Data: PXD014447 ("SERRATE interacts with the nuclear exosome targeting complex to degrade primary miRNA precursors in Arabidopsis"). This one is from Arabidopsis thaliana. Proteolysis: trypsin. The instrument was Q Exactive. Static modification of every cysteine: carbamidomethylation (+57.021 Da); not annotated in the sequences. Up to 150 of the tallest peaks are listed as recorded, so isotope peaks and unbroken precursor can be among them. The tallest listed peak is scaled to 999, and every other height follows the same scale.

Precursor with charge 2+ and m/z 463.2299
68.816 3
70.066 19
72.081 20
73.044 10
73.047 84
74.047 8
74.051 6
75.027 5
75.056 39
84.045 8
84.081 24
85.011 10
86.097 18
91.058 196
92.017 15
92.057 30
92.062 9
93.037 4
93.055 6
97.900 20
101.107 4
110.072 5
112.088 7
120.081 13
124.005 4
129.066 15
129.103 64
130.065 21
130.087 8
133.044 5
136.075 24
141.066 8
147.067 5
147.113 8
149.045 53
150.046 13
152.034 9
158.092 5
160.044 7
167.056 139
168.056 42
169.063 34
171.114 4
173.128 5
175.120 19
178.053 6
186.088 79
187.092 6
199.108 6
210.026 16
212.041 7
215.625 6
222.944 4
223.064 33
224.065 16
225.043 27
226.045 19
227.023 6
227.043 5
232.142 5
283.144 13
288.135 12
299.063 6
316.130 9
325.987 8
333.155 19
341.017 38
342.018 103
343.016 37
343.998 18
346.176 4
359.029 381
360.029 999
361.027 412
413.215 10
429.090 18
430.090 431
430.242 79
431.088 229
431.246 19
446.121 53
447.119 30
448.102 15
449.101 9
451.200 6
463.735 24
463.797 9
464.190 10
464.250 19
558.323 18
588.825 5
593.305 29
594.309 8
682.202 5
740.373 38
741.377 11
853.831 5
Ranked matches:
1. GQFYPTGR, 0.90
Elemental formula: C42H60N12O12; Theoretical neutral mass: 924.4454 Da; Intensity explained: 10%; Bonds covered: 5 of 7; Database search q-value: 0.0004
Explained peaks: 70.066 immonium P | 84.045 immonium Q-NH3 | 112.088 immonium R-NH3 | 120.081 immonium F | 136.075 immonium Y | 158.092 a2 | 169.063 b2-NH3 | 175.120 y1 | 186.088 b2 | 187.092 b2 iso1 | 215.625 y4^2 | 232.142 y2 | 316.130 b3-NH3 | 333.155 b3 | 413.215 y4-NH3 | 430.242 y4 | 431.246 y4 iso1 | 593.305 y5 | 594.309 y5 iso1 | 740.373 y6 | 741.377 y6 iso1